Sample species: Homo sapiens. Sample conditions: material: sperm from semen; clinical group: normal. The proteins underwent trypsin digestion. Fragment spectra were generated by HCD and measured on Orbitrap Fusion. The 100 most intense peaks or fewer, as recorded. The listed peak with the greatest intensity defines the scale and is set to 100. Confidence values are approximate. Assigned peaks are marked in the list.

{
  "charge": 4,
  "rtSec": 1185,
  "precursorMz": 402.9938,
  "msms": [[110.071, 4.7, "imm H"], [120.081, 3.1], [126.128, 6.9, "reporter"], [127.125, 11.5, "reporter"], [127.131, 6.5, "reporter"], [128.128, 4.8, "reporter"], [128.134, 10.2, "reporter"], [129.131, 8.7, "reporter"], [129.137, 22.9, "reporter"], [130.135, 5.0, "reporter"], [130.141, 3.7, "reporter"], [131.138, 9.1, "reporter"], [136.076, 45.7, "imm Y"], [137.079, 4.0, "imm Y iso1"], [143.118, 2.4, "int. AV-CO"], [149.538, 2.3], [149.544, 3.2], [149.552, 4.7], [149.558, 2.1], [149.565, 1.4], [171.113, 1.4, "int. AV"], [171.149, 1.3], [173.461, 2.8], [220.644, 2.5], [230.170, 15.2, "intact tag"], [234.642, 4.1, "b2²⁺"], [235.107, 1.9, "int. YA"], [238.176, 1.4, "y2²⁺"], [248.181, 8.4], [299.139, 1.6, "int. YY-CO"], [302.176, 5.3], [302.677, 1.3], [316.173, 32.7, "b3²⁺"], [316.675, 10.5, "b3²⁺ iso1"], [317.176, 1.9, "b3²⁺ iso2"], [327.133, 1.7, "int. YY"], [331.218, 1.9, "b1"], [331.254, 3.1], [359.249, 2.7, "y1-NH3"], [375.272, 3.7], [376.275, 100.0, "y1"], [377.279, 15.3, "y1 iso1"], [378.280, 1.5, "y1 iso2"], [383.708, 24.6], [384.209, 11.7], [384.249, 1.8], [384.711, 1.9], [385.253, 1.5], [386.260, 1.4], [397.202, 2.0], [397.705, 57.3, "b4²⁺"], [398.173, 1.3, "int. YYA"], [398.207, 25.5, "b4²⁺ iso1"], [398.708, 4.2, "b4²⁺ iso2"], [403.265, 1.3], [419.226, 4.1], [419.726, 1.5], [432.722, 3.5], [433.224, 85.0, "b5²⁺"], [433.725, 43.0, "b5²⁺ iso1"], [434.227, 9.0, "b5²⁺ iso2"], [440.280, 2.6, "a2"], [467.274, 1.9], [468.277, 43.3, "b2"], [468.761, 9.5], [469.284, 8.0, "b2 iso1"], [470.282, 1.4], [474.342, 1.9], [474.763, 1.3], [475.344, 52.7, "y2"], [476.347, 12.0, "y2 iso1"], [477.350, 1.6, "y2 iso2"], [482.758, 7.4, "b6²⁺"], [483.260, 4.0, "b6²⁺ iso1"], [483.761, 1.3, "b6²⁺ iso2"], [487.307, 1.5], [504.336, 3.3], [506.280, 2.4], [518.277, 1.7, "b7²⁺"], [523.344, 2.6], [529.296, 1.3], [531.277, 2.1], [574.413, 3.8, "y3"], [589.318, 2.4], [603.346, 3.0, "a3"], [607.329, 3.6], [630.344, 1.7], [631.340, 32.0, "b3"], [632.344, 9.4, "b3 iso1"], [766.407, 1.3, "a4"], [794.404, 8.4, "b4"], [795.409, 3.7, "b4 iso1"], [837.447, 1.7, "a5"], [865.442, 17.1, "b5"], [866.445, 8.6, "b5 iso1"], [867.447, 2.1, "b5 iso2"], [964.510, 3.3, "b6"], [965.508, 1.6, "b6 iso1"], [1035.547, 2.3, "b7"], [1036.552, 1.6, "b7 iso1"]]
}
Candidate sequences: {"(tmt)-THYYAVAVVK(tmt)": "99%"}
Formula: C71[13C]8H123N15[15N]2O18
Theoretical neutral mass: 1607.9441 Da
Bond coverage: 9 of 9
Measured neutral mass: 1607.946 Da
Residues the ladder does not order: none